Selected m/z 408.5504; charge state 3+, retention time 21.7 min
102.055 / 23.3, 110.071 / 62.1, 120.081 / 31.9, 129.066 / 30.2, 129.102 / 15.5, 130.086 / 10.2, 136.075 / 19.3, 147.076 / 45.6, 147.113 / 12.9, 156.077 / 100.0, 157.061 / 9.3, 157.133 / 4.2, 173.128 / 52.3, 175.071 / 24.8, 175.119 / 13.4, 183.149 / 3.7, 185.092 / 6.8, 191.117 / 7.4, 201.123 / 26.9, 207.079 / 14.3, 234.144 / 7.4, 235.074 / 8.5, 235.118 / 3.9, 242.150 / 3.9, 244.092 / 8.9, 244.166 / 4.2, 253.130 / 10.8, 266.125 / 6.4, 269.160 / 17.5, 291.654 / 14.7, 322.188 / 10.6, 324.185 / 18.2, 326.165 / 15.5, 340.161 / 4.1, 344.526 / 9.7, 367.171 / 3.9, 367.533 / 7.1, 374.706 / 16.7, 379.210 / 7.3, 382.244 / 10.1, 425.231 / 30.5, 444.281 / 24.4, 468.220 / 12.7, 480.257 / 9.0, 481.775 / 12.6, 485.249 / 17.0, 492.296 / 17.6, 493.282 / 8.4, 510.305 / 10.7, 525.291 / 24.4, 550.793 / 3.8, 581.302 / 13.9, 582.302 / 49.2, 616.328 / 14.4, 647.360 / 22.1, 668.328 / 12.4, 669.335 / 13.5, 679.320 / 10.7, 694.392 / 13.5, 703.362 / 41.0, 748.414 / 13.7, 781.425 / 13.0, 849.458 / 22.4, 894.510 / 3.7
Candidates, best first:
* SSSLTTHQIIH (confidence 0.99)
Chemical formula: C52H86N16O18 | Calculated mass: 1222.6306 Da | Precursor error: -1.0 ppm | Bonds covered: 9 of 10 | Measured neutral mass: 1222.629 Da | Termini: one end was not made by the enzyme | Residues the ladder does not order: none
Annotated peaks:
110.071,H immonium
147.076,a2
156.077,y1
157.061,b2-18
173.128,internal SL-28
175.071,b2
201.123,internal SL
242.150,internal QI
244.092,b3-18
266.125,internal HQ
269.160,y2
324.185,y5(2+)
340.161,internal TTH
367.171,internal THQ
374.706,y6(2+)
379.210,internal HQI
382.244,y3
425.231,y7(2+)
468.220,internal TTHQ
480.257,internal THQI
481.775,y8(2+)
492.296,y4-18
493.282,y4-17
510.305,y4
525.291,y9(2+)
647.360,y5
748.414,y6
849.458,y7

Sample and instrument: MS2 spectra: HCD, acquired on Orbitrap Fusion ETD. Source: synthetic peptides.